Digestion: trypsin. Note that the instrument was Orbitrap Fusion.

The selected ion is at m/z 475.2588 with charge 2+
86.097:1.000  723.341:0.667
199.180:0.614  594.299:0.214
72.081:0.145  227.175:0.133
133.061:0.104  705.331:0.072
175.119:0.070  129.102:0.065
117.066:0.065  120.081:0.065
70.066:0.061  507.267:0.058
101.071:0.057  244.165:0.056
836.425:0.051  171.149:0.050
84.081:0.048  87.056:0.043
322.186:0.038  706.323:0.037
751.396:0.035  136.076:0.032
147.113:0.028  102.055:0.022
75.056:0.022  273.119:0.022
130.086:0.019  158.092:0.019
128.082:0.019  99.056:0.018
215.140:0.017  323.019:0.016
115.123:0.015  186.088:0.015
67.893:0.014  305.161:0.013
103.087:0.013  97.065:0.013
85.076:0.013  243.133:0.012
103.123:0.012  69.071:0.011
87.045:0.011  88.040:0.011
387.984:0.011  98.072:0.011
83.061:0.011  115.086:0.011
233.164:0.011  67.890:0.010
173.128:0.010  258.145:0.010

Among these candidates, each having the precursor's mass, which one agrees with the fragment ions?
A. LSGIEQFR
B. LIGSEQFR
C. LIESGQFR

Answer: C (LIESGQFR). The counts of b and y ions that match are 4 for A, 5 for B and 7 for C.

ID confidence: almost certain
Peaks accounted for: y(1) 175.119; y(2) 322.186; y(4) 507.267; y(5) 594.299; y(6) 723.341; y(7) 836.425; b(2) 227.175; y(1)-17 158.092; y(2)-17 305.161; y(6)-18 705.331; a(2) 199.180; internal GQ 186.088; internal IE-28 215.140; internal IE 243.133; internal SGQ 273.119; immonium L/I 86.097; immonium Q 101.071; immonium E 102.055; immonium F 120.081